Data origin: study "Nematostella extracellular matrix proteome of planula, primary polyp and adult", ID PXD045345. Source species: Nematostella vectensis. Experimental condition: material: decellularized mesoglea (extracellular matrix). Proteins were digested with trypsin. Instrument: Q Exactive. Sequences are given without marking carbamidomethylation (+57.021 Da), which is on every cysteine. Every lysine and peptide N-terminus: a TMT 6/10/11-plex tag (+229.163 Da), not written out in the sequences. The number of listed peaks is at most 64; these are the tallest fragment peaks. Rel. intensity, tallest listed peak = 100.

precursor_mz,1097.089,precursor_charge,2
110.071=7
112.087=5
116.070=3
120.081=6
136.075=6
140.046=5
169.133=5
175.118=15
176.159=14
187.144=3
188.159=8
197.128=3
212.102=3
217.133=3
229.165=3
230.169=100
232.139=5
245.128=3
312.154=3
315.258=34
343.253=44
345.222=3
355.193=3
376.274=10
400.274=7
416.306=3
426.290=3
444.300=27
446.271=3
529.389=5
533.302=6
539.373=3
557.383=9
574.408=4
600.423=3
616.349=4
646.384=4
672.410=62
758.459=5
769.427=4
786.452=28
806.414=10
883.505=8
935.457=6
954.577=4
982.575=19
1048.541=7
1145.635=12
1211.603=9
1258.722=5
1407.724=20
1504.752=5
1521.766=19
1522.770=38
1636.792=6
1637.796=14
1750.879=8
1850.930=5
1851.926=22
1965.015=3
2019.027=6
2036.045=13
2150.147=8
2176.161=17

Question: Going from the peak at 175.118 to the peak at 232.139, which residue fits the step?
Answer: Difference 57.021, in line with glycine (G) (residue mass 57.021).

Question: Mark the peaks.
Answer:
  112.087 imm. R-NH3
  136.075 imm. Y
  169.133 internal-PV-CO
  175.118 y1
  197.128 internal-PV
  212.102 internal-NP
  230.169 cleaved tag
  232.139 y2
  315.258 a1
  343.253 b1
  345.222 y3
  416.306 a2
  426.290 b2-H2O
  444.300 b2
  446.271 y4
  529.389 a3
  533.302 y5
  539.373 b3-H2O
  557.383 b3
  646.384 y6
  672.410 b4
  758.459 a5
  769.427 b5-NH3
  786.452 b5
  806.414 y7
  883.505 b6
  935.457 y8
  954.577 a7
  982.575 b7
  1048.541 y9
  1145.635 b8
  1211.603 y10
  1258.722 b9
  1407.724 y12
  1504.752 y13-NH3
  1521.766 y13
  1636.792 y14
  1850.930 y16

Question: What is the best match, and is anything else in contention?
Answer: ITLDNPVYLECLSTLGR - confident

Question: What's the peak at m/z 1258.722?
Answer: The ion at m/z 1258.722 is b9, corresponding to the first 9 residues (ITLDNPVYL), charge 1+.